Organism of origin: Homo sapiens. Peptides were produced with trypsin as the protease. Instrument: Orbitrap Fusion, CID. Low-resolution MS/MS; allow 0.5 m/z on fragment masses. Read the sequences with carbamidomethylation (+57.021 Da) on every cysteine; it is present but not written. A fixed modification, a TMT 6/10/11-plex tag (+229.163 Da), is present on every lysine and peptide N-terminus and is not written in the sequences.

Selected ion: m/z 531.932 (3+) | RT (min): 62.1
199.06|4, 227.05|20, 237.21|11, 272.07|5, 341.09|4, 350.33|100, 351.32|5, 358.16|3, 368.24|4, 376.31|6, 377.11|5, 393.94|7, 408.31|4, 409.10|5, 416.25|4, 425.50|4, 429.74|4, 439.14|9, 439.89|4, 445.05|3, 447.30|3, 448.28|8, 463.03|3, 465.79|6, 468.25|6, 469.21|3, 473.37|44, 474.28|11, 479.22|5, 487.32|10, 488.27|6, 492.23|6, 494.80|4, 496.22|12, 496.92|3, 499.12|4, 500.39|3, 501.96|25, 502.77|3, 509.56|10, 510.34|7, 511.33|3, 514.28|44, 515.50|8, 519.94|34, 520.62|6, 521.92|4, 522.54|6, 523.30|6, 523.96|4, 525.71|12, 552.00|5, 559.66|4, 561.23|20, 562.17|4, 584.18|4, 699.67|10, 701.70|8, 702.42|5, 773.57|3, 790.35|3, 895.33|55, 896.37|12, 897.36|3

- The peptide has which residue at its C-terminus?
  K = lysine.

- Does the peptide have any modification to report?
  The answer is no.

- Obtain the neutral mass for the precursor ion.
  1592.774 Da [(m/z − 1.00728) × 3].

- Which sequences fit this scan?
  SECDSSPEPK (95%)

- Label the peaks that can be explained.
  237.21 = y2++, 350.33 = y4++, 376.31 = y1, 393.94 = y5++, 439.14 = b6-H2O++, 448.28 = b6++, 473.37 = y2, 474.28 = y2 13C, 494.80 = y7++, 561.23 = b8++, 699.67 = y4, 895.33 = b6, 896.37 = b6 13C